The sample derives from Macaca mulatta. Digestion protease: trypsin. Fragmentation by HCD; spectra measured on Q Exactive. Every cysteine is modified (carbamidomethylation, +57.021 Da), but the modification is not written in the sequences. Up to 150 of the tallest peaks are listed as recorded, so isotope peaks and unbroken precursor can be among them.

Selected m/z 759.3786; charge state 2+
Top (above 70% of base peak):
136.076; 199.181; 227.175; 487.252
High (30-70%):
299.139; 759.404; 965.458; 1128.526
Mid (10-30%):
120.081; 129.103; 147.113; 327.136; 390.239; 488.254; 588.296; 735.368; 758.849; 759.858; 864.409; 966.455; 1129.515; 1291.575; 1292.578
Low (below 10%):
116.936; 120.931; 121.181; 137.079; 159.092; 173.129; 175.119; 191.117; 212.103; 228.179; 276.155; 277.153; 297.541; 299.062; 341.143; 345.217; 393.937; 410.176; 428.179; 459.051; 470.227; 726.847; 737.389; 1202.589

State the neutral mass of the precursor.
It is 1516.743 Da, since (m/z − 1.00728) × 2 gives that value.

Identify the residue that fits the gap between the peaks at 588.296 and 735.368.
Observed difference: 147.072. Matching residue: phenylalanine (F). Residue mass: 147.068.

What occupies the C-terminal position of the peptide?
Lysine, written K.

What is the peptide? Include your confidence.
  LLYYTEFTPNEK	firm, 99%

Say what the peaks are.
y1: 147.113
y2: 276.155
y4: 487.252
y5: 588.296
y6: 735.368
y7: 864.409
y8: 965.458
y9: 1128.526
y10: 1291.575
b2: 227.175
b3: 390.239
y1-18: 129.103
y4-17: 470.227
a2: 199.181
internal PN: 212.103
internal LY: 277.153
internal YY-28: 299.139
internal YY: 327.136
internal PNE: 341.143
internal YYT: 428.179
imm. F: 120.081
imm. Y: 136.076
imm. Y 13C: 137.079
b2 13C: 228.179
y4 13C: 488.254
y8 13C: 966.455
y10 13C: 1292.578